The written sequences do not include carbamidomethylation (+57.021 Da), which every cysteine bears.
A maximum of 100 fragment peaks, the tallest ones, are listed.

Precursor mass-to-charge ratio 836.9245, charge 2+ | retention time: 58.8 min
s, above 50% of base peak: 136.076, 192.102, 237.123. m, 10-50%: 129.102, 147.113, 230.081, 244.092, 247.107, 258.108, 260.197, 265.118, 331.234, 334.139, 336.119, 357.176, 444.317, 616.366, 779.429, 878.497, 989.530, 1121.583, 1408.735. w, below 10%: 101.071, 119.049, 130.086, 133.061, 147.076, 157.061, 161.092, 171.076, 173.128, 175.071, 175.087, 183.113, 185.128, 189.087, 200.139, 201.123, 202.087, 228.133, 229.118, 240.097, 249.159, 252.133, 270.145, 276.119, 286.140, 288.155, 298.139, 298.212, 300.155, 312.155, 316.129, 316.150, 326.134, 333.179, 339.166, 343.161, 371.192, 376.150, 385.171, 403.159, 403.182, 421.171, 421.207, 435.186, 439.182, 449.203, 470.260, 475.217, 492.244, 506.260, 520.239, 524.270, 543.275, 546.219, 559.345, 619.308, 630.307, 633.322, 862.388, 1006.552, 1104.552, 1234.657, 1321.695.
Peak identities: 147.113 [y1 +K] | 260.197 [y2 +L] | 331.234 [y3 +A] | 444.317 [y4 +L] | 559.345 [y5 +D] | 616.366 [y6 +G] | 779.429 [y7 +Y] | 878.497 [y8 +V] | 1006.552 [y9 +Q] | 1121.583 [y10 +D] | 1234.657 [y11 +L] | 1321.695 [y12 +S] | 1408.735 [y13 +S] | 265.118 [b2 +YT] | 439.182 [b4 +SS] | 129.102 [y1-H2O] | 130.086 [y1-NH3] | 989.530 [y9-NH3] | 1104.552 [y10-NH3] | 247.107 [b2-H2O] | 334.139 [b3-H2O] | 421.171 [b4-H2O] | 237.123 [a2] | 147.076 [int. SS-CO] | 157.061 [int. SS-H2O] | 161.092 [int. TS-CO] | 171.076 [int. TS-H2O] | 173.128 [int. SL-CO] | 175.071 [int. SS] | 183.113 [int. SL-H2O] | 185.128 [int. LA] | 189.087 [int. TS] | 200.139 [int. QV-CO] | 201.123 [int. SL] | 228.133 [int. QV] | 229.118 [int. LD] | 244.092 [int. DQ] | 258.108 [int. TSS-H2O] | 270.145 [int. SSL-H2O] | 276.119 [int. TSS] | 286.140 [int. GDL] | 288.155 [int. SSL] | 298.139 [int. SLD-H2O] | 298.212 [int. LAL] | 300.155 [int. DLA] | 316.150 [int. SLD] | 336.119 [int. YGD] | 343.161 [int. DQV] | 357.176 [int. LDQ] | 403.182 [int. SSLD] | 435.186 [int. VYGD] | 449.203 [int. YGDL] | 101.071 [immonium Q] | 136.076 [immonium Y]
Assignment: YTSSLDQVYGDLALK - 0.99
Molecular formula: C75H117N17O26; Precursor mass error: -0.7 ppm; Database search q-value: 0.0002; Protein's organism: Synechococcus elongatus; Observed mass: 1671.834 Da

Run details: Sample species: Synechococcus elongatus PCC 7942 = FACHB-805. Experimental condition: strain: PCC 7942; material: isolated thylakoid membranes; genotype: wild type; medium: BG11; treatment: growth light (40 µmol photons m-2 s-1); time: 14 days. enzyme=trypsin. Acquisition instrument: Q Exactive.